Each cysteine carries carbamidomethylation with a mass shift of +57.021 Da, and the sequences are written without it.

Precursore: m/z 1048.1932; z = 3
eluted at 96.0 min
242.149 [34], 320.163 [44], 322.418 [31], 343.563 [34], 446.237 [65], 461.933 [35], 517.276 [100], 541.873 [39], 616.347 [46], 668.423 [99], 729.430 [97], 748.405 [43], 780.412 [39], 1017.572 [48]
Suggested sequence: K[Label:13C(6)15N(2)]ITAFVPNDGCLNFIEENDEVLVAGFGR[Label:13C(6)15N(4)], 60%
Neutral mass: 3141.558 Da
Assigned peaks: 242.149 = y2, 320.163 = internal TAF, 446.237 = y4, 517.276 = y5, 616.347 = y6, 668.423 = b6, 729.430 = y7

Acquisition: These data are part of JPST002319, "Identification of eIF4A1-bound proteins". Organism: Homo sapiens. The sample: strain: HEK293; material: cells; extract: streptavidin pulldown; silac mix: light naive cells vs heavy SBP-tagged eIF4A1-expressing cells. Peptides were generated by digestion with trypsin. Acquisition instrument: Q Exactive.